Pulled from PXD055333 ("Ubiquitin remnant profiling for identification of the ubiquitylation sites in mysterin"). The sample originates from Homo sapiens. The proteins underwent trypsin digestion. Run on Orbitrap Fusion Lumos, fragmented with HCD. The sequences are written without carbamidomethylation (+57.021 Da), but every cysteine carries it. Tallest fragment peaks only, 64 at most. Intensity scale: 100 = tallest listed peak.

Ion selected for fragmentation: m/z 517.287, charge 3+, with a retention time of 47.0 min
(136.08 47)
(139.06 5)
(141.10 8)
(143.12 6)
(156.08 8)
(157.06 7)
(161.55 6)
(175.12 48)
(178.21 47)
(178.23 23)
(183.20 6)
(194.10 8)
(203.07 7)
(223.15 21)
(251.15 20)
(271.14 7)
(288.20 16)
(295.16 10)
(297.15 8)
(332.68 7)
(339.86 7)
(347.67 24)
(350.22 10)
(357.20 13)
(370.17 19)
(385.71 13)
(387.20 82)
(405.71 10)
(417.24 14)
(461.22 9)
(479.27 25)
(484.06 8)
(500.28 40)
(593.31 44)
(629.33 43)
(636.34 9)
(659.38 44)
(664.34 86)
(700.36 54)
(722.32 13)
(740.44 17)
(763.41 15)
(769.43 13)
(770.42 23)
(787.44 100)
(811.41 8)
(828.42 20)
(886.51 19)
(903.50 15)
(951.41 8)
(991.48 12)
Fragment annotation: 175.12 (y1), 288.20 (y2), 417.24 (y3), 659.38 (y4), 787.44 (y5), 886.51 (y6), 251.15 (b2), 350.22 (b3), 479.27 (b4), 593.31 (b5), 297.15 (b5^2), 664.34 (b6), 332.68 (b6^2), 763.41 (b7), 769.43 (y5-H2O), 770.42 (y5-NH3), 385.71 (y5-NH3^2), 223.15 (a2), 636.34 (a6)
Call: HIVENAVQK(+114.04)ELR
Certainty: confident
Other candidates: none close
Modifications: a diglycine remnant of ubiquitin on K9
Molecular formula: C66H112N22O21
Monoisotopic mass: 1548.8372 Da
Bond coverage: 10 of 11
From protein: Importin-5 (IPO5, O00410)
Protein positions: 540-551
Observed mass: 1548.839 Da
Order not fixed by the main ion series: H1-I2